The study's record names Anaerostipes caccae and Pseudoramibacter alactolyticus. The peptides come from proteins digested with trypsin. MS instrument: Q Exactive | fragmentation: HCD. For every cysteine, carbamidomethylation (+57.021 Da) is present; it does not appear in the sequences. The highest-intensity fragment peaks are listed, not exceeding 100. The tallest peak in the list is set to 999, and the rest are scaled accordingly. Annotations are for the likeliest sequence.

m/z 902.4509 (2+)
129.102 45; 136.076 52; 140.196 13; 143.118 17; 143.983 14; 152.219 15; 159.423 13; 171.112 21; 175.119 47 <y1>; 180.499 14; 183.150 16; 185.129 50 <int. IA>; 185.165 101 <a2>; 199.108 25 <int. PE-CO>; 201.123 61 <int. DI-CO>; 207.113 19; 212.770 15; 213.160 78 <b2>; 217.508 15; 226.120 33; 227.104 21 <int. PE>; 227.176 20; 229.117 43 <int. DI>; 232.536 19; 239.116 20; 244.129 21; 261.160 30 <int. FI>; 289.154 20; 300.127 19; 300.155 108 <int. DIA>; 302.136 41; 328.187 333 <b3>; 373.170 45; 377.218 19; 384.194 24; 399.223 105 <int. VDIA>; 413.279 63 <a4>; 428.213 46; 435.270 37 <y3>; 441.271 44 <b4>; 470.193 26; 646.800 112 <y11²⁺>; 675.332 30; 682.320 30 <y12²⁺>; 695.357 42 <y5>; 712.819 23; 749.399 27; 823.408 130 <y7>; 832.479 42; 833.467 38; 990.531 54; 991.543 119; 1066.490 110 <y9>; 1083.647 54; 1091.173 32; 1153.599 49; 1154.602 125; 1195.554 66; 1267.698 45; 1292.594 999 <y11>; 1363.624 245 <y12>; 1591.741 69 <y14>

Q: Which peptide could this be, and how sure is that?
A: {"LVDIAPENEGAMEFIR": "almost certain"}

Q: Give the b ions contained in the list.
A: b2, b3 and b4.

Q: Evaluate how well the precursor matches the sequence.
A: The error is 0.0 ppm, given a calculated m/z of 902.4509.